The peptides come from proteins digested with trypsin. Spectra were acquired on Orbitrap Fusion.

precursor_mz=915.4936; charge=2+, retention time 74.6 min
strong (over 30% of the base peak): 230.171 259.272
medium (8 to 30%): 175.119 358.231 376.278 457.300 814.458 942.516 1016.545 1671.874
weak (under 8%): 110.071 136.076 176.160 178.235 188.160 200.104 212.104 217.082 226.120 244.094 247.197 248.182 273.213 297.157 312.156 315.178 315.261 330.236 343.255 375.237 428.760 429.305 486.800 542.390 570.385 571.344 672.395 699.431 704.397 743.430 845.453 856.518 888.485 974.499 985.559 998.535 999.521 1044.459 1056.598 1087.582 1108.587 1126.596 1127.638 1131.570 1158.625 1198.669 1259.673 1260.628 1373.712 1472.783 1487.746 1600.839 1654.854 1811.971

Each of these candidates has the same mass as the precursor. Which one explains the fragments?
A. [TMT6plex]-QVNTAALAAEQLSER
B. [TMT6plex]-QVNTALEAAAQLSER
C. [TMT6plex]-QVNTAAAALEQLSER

Which one? B, [TMT6plex]-QVNTALEAAAQLSER. The matched b and y ions number 14 for A, 18 for B and 14 for C.

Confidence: 0.90
Annotation: {"y1": 175.119, "y8": 845.453, "y9": 974.499, "y10": 1087.582, "y11": 1158.625, "y12": 1259.673, "y13": 1373.712, "y14": 1472.783, "b1": 358.231, "b2": 457.300, "b3": 571.344, "b4": 672.395, "b5": 743.430, "b6": 856.518, "b7": 985.559, "b8": 1056.598, "b9": 1127.638, "b10": 1198.669, "a1": 330.236, "a2": 429.305, "cleaved tag": 230.171}
Further peaks fit a co-eluting peptide: [TMT6plex]-LNIEDQPSLSELSR, 2+, precursor 915.49. Ions: y3 375.237, b3 570.385, b4 699.431, y6 704.397, b5 814.458, y8 888.485, b6 942.516, y9 1016.545, b8 1126.596, y10 1131.570, y13 1487.746